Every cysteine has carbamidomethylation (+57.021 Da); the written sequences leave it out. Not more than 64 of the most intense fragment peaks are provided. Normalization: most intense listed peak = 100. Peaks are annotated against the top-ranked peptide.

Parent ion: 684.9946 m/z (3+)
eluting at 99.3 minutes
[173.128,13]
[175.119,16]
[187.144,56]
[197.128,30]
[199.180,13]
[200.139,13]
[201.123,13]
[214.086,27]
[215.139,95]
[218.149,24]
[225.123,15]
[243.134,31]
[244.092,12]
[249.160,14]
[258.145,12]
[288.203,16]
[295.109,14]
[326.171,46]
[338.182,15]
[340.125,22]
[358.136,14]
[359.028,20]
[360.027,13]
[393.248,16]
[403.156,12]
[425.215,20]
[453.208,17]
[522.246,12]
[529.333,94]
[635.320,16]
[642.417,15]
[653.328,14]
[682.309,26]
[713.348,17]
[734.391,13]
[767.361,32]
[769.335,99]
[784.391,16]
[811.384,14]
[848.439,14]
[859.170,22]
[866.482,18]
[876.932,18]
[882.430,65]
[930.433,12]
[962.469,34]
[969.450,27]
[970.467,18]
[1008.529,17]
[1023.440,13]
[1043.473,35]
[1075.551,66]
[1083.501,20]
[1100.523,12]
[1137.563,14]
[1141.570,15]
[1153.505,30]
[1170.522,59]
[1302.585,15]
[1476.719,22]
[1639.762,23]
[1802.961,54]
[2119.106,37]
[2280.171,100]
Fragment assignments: b2 = 244.092 | y2-H2O = 258.145 | b3-H2O = 340.125 | b3 = 358.136 | b4-H2O = 453.208 | y5 = 682.309 | b6 = 713.348 | b7-NH3 = 767.361 | y6 = 769.335 | b7 = 784.391 | y15^2 = 848.439 | y7 = 882.430 | y17^2 = 962.469 | y8 = 969.450 | b9 = 970.467 | y9 = 1083.501 | y10-NH3 = 1153.505 | y10 = 1170.522
Match: ENNLLEAVSNSLSNEYEK (prob. 99%)
PTMs: none
Theoretical neutral mass: 2051.9647 Da
Precursor error: -1.3 ppm
Intensity explained: 31%
Bonds covered: 11 of 17
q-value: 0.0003
Order not fixed by the main ion series: L4-E6, N14-K18

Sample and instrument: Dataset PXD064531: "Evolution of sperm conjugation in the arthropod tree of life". Digestion protease: trypsin. Which instrument? Orbitrap Fusion Lumos.